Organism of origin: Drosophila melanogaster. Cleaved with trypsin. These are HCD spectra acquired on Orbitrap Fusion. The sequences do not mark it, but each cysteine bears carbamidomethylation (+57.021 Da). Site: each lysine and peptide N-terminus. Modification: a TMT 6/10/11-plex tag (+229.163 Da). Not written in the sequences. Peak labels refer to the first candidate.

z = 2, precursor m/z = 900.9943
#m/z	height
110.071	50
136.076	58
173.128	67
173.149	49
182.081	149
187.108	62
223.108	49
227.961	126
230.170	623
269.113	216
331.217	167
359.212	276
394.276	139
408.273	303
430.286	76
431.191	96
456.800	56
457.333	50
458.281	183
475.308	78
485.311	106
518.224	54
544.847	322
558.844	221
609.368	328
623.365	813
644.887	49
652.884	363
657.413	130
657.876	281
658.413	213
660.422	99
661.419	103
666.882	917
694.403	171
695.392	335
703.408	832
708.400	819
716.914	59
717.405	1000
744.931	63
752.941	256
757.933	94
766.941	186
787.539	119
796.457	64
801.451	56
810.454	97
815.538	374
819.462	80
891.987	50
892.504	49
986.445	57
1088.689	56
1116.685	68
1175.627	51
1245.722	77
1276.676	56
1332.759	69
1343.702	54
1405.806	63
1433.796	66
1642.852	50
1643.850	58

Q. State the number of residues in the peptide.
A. The peptide is 12 residues long.

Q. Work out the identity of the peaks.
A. 182.081 = y1; 269.113 = y2; 986.445 = y9; 1343.702 = y10; 359.212 = b1; 458.281 = b2; 815.538 = b3; 1116.685 = b6; 558.844 = b6^2; 1245.722 = b7; 623.365 = b7^2; 1332.759 = b8; 666.882 = b8^2; 1433.796 = b9; 717.405 = b9^2; 766.941 = b10^2; 810.454 = b11^2; 657.876 = b8-H2O^2; 708.400 = b9-H2O^2; 757.933 = b10-H2O^2; 801.451 = b11-H2O^2; 331.217 = a1; 430.286 = a2; 787.539 = a3; 1088.689 = a6; 1405.806 = a9; 891.987 = parent-H2O^2; 187.108 = internal VS; 431.191 = internal PGFE; 457.333 = internal VK; 518.224 = internal PGFES; 136.076 = Y immonium; 230.170 = intact tag

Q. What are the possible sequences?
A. EVKPGFESTVSY [high]